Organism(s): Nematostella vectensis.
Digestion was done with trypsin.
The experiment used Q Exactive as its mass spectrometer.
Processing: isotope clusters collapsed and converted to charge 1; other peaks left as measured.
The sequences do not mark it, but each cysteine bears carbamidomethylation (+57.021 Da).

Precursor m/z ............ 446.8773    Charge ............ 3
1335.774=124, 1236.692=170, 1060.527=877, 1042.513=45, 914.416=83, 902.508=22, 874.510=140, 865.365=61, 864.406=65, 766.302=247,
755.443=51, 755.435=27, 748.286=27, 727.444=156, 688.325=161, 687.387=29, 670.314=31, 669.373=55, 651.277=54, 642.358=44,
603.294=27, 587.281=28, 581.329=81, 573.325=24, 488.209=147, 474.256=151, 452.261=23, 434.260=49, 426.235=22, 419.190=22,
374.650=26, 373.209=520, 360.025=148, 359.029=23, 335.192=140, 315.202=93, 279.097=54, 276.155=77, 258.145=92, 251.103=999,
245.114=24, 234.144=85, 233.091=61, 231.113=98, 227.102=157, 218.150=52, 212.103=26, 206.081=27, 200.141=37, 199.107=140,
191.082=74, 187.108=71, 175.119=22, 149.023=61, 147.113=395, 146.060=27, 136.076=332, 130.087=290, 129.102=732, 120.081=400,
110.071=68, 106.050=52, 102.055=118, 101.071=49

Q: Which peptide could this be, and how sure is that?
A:
1. DYTRDDVTPEK (high, 99%)

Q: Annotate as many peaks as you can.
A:
imm. E 102.055
y1-H2O 129.102
y1-NH3 130.087
imm. Y 136.076
y1 147.113
y3²⁺ 187.108
internal TP 199.107
internal PE 227.102
a2 251.103
y2-H2O 258.145
y2 276.155
b2 279.097
y3 373.209
b6-H2O²⁺ 374.650
y4 474.256
internal TRDD 488.209
y5 573.325
y10-H2O²⁺ 603.294
b5 651.277
b6-H2O 748.286
b6 766.302
b7 865.365
y9-H2O 1042.513
y9 1060.527

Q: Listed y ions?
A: y1, y2, y3, y4, y5 and y9.

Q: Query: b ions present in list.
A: b2, b5, b6 and b7.

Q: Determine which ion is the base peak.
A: For m/z 251.103, the assignment is a2: the first 2 residues (DY), charge 1+, minus CO.